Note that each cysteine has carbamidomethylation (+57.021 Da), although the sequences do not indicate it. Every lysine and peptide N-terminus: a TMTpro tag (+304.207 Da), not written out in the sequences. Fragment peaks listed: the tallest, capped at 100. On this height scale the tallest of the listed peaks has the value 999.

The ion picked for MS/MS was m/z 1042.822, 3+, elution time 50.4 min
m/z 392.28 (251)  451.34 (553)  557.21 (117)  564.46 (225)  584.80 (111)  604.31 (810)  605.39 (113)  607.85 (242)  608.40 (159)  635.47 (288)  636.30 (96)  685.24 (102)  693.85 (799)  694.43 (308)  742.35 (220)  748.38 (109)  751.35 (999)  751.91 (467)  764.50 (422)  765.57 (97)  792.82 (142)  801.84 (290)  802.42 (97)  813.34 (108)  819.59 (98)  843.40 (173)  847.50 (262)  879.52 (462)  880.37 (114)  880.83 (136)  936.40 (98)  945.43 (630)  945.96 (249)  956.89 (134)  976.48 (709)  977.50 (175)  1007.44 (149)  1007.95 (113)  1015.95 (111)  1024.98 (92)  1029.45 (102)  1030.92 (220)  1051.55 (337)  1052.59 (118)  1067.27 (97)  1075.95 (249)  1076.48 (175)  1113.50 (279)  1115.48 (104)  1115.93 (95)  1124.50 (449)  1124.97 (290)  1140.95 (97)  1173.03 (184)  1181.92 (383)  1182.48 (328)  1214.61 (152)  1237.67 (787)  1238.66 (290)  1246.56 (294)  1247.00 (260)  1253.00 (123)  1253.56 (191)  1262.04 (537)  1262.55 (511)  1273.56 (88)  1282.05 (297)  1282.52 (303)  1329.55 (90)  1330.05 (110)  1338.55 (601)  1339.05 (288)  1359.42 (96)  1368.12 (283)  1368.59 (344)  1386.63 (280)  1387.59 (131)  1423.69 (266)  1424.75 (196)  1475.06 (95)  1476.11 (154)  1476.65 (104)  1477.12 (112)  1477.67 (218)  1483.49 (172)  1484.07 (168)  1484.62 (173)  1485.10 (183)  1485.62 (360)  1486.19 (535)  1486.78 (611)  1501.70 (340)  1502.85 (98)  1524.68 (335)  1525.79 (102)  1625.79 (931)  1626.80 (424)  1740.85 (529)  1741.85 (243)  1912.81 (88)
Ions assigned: 451.34 [y1], 564.46 [y2], 635.47 [y3], 764.50 [y4], 879.52 [y5], 1051.55 [y7], 1237.67 [y9], 1423.69 [y11], 1524.68 [y12], 1625.79 [y13], 813.34 [y13^2+], 1740.85 [y14], 1912.81 [y16], 956.89 [y16^2+], 1007.44 [y17^2+], 1075.95 [y18^2+], 1262.04 [y22^2+], 1368.59 [y24^2+], 392.28 [b1], 604.31 [b3], 748.38 [b5], 847.50 [b6], 976.48 [b7], 1113.50 [b8], 557.21 [b8^2+], 1214.61 [b9], 607.85 [b9^2+], 1386.63 [b11], 693.85 [b11^2+], 1501.70 [b12], 751.35 [b12^2+], 801.84 [b13^2+], 880.83 [b15^2+], 945.43 [b16^2+], 1124.50 [b20^2+], 1181.92 [b21^2+], 1246.56 [b22^2+], 1282.52 [b23^2+], 1338.55 [b24^2+], 742.35 [b12-18^2+], 843.40 [b14-18^2+], 936.40 [b16-18^2+], 1029.45 [b18-18^2+], 1115.48 [b20-18^2+], 1173.03 [b21-18^2+], 1329.55 [b24-18^2+], 1067.27 [b19^2+ or y18-18^2+], 605.39 [b3 isotope], 765.57 [y4 isotope], 880.37 [y5 isotope], 1052.59 [y7 isotope], 1238.66 [y9 isotope], 1387.59 [b11 isotope], 1424.75 [y11 isotope], 1502.85 [b12 isotope], 1525.79 [y12 isotope], 1626.80 [y13 isotope], 1741.85 [y14 isotope]
Proposed sequence: SPDGSVEHTGDN(deam)TTGEGEGDDEAIK, probability 98%
Formula: C115[13C]14H202N30[15N]4O55
Monoisotopic mass: 3125.4406 Da
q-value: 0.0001
Protein: Tellurium resistance protein TerD (KY5_2444c, A0A291Q782)
Species: Streptomyces formicae
Measured neutral mass: 3125.444 Da
Residues whose order the peaks leave open: P2-D3, G4-S5, G10-D11, G17-E18, G19-D20

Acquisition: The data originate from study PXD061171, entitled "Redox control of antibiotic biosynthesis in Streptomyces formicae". The sample is from Streptomyces formicae. Experimental condition: material: whole-cell biomass; medium: SFM agar; time: 5 days growth. Digestion of the proteins employed trypsin. Run on Orbitrap Eclipse, fragmented with CID. Fragment masses are of low resolution, good to about 0.5 m/z.